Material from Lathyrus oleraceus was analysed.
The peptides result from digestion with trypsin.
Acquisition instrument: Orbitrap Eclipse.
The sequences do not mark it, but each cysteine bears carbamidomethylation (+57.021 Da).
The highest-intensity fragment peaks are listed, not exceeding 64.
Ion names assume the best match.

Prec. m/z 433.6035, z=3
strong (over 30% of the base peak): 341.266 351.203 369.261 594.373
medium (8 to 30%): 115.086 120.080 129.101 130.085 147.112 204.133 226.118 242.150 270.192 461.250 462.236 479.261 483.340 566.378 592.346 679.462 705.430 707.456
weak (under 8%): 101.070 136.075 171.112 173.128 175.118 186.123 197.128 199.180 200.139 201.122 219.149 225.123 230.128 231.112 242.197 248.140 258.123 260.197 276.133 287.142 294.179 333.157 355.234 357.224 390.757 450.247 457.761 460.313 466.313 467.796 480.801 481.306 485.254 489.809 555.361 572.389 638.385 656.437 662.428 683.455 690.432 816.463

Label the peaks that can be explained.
{"101.07": "immonium Q", "120.08": "immonium F", "129.10": "y1-H2O", "130.09": "y1-NH3", "147.11": "y1", "186.12": "y2-H2O", "197.13": "int(VP)", "204.13": "y2", "226.12": "int(PQ)", "242.15": "int(QL)", "242.20": "a2", "248.14": "int(QF-CO)", "270.19": "b2", "276.13": "int(QF)", "333.16": "int(QFG)", "341.27": "a3", "351.20": "y3", "355.23": "int(QLI)", "369.26": "b3", "461.25": "y4-H2O", "462.24": "y4-NH3", "466.31": "b4", "479.26": "y4", "566.38": "a5", "592.35": "y5", "594.37": "b5", "679.46": "a6", "690.43": "b6-NH3", "705.43": "y6", "707.46": "b6", "816.46": "y7-NH3"}

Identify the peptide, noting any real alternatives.
RIVPQLIQFGK
Conf.: 99%

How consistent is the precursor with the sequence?
We calculate m/z 433.6030, so the error is +1.3 ppm.

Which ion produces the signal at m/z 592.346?
The ion y5 gives the peak at m/z 592.346; it corresponds to the last 5 residues (IQFGK), charge 1+.

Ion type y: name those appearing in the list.
y1, y2, y3, y4, y5 and y6.

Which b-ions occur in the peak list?
b2, b3, b4, b5 and b6.